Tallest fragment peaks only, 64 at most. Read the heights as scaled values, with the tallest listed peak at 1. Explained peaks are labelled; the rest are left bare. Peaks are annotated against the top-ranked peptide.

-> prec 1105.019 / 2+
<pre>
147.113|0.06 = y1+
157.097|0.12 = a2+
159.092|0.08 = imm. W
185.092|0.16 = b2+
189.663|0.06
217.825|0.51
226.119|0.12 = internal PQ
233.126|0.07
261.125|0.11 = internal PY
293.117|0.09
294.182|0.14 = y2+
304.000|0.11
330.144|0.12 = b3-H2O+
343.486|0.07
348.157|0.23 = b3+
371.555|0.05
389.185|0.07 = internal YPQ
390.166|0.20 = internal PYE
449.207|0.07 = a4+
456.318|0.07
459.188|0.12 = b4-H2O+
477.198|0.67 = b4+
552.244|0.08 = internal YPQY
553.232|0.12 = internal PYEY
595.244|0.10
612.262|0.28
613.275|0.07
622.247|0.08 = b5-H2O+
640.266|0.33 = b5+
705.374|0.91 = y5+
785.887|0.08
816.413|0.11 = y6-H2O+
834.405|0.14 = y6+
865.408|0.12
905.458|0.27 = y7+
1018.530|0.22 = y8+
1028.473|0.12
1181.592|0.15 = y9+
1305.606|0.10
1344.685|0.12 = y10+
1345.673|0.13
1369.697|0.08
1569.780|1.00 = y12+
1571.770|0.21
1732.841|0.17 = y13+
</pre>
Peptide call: SPYEYPQYYLAEPWQFK
ID confidence: almost certain
Precursor neutral mass: 2208.023 Da | Residues the ladder does not order: S1-P2, P6-Q7, P13-Q15

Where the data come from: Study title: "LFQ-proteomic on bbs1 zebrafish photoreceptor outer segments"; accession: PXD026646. Source organism: Danio rerio. The sample: material: photoreceptor outer segments (retina); genotype: wild type sibling; time: adult, 5 months; extract: sucrose gradient enriched outer segments. The sample was digested using trypsin. MS instrument: Q Exactive HF | fragmentation: HCD.